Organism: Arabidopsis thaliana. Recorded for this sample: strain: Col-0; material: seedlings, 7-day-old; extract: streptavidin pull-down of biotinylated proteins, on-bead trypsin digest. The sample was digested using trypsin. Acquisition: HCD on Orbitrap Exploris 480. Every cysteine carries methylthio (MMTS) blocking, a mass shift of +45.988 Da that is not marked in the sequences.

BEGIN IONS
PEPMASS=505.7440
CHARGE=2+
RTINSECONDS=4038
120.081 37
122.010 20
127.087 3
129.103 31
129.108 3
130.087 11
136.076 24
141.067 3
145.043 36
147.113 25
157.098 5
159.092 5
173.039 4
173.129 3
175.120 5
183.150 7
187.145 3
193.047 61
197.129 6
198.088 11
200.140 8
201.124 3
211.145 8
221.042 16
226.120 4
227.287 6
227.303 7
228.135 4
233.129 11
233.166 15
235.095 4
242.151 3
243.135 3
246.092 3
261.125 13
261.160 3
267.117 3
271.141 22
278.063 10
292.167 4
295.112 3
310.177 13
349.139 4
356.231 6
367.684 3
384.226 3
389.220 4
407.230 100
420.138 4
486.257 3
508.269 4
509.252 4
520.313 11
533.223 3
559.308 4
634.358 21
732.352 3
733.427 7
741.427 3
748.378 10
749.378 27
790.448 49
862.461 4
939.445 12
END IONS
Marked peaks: 147.11 is y1 +K | 310.18 is y2 +Y | 407.23 is y3 +P | 520.31 is y4 +I | 634.36 is y5 +N | 733.43 is y6 +V | 790.45 is y7 +G | 939.45 is y8 +C | 221.04 is b2 +AC | 278.06 is b3 +G | 129.10 is y1-H2O | 130.09 is y1-NH3 | 292.17 is y2-H2O | 389.22 is y3-H2O | 193.05 is a2 | 157.10 is internal GV | 183.15 is internal IP-CO | 200.14 is internal NI-CO | 211.15 is internal IP | 228.14 is internal NI | 233.13 is internal PY-CO | 261.13 is internal PY | 271.14 is internal GVN | 384.23 is internal GVNI | 420.14 is internal CGVN | 136.08 is imm. Y
Assignment: ACGVNIPYK - 0.99
Molecular formula: C44H71N11O12S2
Calculated monoisotopic mass: 1009.4725 Da
Backbone bonds with an ion: 8 of 8
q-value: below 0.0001
Measured neutral mass: 1009.473 Da
Residues whose order the peaks leave open: none